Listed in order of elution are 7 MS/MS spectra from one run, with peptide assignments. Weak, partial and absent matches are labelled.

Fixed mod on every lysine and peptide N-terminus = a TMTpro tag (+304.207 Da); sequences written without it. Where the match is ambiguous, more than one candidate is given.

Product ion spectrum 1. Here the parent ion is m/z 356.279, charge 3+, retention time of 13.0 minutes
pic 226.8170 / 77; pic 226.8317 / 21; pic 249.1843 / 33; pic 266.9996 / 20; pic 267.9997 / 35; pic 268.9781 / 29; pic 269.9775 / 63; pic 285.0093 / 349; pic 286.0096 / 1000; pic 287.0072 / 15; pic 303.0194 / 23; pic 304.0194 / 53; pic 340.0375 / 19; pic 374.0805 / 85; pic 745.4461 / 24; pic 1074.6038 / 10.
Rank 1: no confident match

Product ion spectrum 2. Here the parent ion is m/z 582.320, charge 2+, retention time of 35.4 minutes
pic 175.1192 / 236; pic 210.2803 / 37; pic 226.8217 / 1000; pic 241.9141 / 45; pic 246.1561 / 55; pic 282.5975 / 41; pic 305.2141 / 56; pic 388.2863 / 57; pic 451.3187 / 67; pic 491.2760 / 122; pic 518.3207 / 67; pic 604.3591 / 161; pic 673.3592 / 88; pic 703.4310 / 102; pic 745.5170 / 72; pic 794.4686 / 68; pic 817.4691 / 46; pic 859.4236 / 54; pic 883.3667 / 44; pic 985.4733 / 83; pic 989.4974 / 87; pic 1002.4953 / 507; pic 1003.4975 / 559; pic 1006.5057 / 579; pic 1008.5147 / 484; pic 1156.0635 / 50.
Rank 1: GEIVNGDR (confidence 80%)
Ions assigned: 175.1192 -> y1, 305.2141 -> tag ion, 491.2760 -> b2, 604.3591 -> b3, 673.3592 -> y6, 703.4310 -> b4, 817.4691 -> b5

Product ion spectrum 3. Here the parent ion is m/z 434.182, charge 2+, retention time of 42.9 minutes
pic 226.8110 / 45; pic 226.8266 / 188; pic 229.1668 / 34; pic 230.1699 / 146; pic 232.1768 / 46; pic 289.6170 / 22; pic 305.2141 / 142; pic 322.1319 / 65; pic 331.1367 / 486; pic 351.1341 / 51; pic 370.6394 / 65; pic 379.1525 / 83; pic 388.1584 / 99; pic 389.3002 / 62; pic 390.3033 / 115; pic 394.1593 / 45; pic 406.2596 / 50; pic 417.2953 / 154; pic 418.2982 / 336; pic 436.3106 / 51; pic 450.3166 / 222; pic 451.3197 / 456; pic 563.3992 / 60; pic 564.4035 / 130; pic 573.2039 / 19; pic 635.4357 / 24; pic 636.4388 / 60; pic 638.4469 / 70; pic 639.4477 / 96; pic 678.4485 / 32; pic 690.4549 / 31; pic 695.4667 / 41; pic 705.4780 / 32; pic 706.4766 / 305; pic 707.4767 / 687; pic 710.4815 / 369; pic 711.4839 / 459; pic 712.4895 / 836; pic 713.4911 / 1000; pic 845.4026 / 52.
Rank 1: none found

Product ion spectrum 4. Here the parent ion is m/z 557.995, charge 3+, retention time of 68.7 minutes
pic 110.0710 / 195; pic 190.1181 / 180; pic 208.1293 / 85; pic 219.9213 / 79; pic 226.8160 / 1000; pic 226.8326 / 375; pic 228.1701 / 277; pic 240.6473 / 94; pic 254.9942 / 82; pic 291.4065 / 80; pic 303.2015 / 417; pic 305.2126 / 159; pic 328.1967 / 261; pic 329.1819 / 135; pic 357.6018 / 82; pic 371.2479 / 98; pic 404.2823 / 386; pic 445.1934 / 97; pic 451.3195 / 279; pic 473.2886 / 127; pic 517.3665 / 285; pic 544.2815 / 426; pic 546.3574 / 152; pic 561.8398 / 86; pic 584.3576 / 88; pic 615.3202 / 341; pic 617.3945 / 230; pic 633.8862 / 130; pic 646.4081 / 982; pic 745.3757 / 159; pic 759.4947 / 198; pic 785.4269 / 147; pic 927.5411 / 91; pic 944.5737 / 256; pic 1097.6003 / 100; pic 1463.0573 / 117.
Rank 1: no reliable match

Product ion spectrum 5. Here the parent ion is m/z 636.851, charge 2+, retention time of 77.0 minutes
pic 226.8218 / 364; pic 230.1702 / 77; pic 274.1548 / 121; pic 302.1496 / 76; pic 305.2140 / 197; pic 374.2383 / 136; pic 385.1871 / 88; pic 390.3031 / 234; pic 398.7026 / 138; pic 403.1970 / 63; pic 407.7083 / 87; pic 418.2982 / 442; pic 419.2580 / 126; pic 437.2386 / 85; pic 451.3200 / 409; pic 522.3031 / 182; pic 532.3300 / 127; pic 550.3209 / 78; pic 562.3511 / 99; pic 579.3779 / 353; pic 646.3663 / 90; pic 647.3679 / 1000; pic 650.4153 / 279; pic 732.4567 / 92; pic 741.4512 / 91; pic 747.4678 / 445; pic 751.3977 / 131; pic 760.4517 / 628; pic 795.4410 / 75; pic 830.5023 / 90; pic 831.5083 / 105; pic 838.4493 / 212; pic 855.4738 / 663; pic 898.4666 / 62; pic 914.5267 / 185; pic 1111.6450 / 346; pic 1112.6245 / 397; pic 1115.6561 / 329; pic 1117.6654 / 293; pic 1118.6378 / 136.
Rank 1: SIMDFVTR (confidence 40%)
Ions assigned: 305.2140 -> tag ion, 522.3031 -> y4, 751.3977 -> b4, 898.4666 -> b5
Probable second peptide in the scan: NLDLPGFTPAQK/3 at m/z 637.04, with 451.3200 -> y1, 579.3779 -> y2, 647.3679 -> b3, 650.4153 -> y3, 747.4678 -> y4, 760.4517 -> b4, 914.5267 -> b6

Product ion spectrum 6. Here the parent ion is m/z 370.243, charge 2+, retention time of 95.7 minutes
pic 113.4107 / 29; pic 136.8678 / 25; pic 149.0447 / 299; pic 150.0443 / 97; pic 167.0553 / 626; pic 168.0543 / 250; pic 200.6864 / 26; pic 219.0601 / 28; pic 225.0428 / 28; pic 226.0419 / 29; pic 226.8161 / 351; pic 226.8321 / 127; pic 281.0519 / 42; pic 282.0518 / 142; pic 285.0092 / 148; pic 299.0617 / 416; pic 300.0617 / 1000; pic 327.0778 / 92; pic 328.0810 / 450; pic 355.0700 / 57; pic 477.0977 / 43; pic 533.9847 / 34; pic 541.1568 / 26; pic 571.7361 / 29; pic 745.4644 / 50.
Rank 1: none found

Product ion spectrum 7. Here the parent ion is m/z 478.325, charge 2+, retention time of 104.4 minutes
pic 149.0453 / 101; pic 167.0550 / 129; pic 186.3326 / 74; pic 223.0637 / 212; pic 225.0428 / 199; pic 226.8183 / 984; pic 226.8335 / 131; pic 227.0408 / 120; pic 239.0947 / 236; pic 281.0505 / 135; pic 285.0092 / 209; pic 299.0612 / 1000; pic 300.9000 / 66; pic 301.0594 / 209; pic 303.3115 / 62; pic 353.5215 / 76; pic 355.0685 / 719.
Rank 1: unassigned

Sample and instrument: The sample material stems from Bdellovibrio bacteriovorus HD100. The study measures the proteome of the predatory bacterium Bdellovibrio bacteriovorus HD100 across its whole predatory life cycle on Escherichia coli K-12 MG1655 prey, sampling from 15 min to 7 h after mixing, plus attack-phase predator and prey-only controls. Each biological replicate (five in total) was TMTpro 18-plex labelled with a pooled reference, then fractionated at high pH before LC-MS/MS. Sample details: strain: HD100 and K-12 MG1655; material: cell pellet; genotype: wild type; medium: Ca/HEPES buffer. For digestion, trypsin was used. MS instrument: Orbitrap Fusion Lumos.